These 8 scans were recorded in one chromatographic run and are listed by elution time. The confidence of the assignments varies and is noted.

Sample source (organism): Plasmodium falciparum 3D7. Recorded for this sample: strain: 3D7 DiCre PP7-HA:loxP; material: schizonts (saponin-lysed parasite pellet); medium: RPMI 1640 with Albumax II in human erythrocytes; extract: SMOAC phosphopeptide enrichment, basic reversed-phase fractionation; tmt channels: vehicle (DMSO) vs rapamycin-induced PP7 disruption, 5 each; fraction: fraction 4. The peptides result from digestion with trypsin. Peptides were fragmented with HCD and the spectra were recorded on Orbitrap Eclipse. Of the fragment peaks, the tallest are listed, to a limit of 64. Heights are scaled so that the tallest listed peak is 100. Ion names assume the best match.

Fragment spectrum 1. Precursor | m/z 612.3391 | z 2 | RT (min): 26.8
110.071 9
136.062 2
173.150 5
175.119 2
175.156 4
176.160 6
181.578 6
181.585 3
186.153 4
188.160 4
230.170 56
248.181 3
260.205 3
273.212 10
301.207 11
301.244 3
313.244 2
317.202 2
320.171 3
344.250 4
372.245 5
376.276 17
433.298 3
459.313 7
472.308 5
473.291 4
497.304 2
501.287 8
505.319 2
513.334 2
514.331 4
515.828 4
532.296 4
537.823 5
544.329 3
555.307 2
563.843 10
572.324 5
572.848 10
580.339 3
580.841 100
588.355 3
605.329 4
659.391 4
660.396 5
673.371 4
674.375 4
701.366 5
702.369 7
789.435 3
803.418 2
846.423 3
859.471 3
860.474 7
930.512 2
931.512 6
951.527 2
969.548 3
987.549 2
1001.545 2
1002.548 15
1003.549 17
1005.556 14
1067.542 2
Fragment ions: 376.276 y1, 301.207 b1, 372.245 b2, 501.287 b3, 572.324 b4, 701.366 b5, 459.313 y2-CH4SO, 588.355 y3-CH4SO, 659.391 y4-CH4SO, 859.471 y6-CH4SO, 273.212 a1, 344.250 a2, 473.291 a3, 544.329 a4, 673.371 a5, 580.339 p-CH4SO²⁺, 230.170 tag ion
Proposed peptide: (+229.16)-AAEAEM(+15.99)K(+229.16) (85%)
Mods: a TMT 6/10/11-plex tag on the N-terminus, oxidation on M6 and a TMT 6/10/11-plex tag on K7
Bonds covered: 6 of 6
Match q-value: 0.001
Species: Plasmodium falciparum

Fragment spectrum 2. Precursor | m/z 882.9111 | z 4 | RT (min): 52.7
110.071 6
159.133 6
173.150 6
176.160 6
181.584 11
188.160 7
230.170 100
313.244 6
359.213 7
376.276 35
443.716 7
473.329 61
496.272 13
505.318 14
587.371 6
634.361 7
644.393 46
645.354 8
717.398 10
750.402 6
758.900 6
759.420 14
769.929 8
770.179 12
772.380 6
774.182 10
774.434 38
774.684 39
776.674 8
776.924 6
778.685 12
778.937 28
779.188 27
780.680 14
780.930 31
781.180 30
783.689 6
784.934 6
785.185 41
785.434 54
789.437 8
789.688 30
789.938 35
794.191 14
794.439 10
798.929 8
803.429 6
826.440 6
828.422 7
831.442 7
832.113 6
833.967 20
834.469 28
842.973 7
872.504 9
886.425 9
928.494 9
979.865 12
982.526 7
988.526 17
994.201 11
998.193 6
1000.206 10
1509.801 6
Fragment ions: none
Proposed peptide: unidentified

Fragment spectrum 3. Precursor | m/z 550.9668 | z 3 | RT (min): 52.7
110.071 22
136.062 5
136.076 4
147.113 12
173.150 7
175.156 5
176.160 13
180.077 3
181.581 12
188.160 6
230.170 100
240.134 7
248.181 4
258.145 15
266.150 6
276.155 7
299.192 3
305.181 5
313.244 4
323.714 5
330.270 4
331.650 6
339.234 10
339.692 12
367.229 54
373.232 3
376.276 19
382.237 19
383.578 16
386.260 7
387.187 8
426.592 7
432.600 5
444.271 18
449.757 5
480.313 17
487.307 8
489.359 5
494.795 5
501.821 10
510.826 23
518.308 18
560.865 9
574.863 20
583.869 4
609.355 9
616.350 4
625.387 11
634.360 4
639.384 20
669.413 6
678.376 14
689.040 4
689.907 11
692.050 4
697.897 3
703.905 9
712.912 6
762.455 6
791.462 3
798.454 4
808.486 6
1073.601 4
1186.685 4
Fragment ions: none
Proposed peptide: no reliable match

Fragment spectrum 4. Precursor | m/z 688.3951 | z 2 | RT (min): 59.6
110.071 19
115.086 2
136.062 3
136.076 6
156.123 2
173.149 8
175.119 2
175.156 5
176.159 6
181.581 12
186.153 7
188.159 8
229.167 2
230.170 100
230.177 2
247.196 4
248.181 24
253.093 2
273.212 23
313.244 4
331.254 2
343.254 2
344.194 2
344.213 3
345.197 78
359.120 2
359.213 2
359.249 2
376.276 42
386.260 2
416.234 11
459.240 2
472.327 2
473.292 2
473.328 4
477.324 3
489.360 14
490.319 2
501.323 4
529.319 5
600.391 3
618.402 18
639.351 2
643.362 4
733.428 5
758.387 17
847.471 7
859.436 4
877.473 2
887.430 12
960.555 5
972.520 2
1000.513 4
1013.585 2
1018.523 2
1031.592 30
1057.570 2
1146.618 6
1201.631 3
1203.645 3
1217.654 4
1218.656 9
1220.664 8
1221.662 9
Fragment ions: 376.276 y1, 489.360 y2, 618.402 y3, 960.555 y6, 1031.592 y7, 345.197 b1, 416.234 b2, 758.387 b5, 887.430 b6, 1000.513 b7, 359.249 y1-NH3, 600.391 y3-H2O, 1013.585 y7-H2O, 859.436 a6, 972.520 a7, 230.170 tag ion
Proposed peptide: (+229.16)-DANVEELK(+229.16) (65%)

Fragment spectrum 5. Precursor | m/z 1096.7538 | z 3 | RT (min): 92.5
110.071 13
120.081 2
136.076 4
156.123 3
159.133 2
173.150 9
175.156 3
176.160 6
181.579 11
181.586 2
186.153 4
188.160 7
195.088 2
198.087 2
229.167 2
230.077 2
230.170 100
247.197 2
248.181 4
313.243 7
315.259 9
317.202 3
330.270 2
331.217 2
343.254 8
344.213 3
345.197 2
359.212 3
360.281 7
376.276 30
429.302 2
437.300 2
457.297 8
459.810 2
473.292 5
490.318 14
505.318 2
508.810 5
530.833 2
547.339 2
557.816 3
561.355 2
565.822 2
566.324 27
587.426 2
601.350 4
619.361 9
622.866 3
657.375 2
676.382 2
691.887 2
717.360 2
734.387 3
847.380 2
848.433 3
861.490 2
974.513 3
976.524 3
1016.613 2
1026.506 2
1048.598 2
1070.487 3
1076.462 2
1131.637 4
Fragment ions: none
Proposed peptide: not identified

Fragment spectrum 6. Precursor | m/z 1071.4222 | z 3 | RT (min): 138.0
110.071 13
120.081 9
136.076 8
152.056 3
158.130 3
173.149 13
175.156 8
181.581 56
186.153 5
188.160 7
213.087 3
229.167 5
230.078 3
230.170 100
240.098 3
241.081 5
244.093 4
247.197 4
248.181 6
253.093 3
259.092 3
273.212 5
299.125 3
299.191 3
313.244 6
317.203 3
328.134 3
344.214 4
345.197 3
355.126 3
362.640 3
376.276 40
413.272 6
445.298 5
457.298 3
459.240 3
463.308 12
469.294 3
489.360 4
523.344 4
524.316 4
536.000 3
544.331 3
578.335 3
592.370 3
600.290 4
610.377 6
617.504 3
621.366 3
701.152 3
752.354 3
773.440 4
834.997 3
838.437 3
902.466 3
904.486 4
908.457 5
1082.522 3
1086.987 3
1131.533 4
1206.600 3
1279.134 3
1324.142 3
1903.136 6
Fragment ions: none
Proposed peptide: no peptide assigned

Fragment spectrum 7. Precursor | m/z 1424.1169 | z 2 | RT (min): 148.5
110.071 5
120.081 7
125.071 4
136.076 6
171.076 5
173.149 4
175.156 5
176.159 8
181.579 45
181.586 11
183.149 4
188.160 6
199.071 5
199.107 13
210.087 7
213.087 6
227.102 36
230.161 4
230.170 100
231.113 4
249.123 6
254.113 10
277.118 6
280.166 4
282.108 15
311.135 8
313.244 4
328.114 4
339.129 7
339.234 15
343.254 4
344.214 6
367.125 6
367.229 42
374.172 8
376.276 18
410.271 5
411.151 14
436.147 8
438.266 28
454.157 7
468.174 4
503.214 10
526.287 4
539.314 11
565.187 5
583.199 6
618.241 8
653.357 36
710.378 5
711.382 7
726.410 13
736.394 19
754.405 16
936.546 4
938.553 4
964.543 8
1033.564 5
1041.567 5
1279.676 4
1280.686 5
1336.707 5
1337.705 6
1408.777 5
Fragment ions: 367.229 b1, 438.266 b2, 539.314 b3, 653.357 b4, 754.405 b5, 964.543 b7, 1279.676 b10, 1336.707 b11, 736.394 b5-H2O, 1033.564 b8-H2O, 339.234 a1, 410.271 a2, 726.410 a5, 936.546 a7, 374.172 internal PEF, 503.214 internal PEFE, 526.287 internal PISID, 618.241 internal PEFED, 110.071 immonium H, 120.081 immonium F, 230.170 tag ion, 1280.686 b10 iso1, 1337.705 b11 iso1
Proposed peptide: (+229.16)-HATNTPISIDGVPEFEDGT(+79.97)S(+79.97)EEL (80%)

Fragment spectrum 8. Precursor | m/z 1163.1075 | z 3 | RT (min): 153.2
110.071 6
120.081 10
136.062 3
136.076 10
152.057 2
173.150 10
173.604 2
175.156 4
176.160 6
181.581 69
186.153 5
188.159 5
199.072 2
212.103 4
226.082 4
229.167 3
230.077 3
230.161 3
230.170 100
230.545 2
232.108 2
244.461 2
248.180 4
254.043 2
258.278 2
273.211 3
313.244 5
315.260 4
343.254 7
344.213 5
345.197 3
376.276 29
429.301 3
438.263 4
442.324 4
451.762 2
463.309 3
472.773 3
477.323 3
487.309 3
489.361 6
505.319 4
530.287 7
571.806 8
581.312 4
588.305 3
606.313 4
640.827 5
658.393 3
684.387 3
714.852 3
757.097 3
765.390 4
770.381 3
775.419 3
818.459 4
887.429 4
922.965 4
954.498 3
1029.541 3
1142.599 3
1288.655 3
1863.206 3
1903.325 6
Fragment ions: none
Proposed peptide: no confident match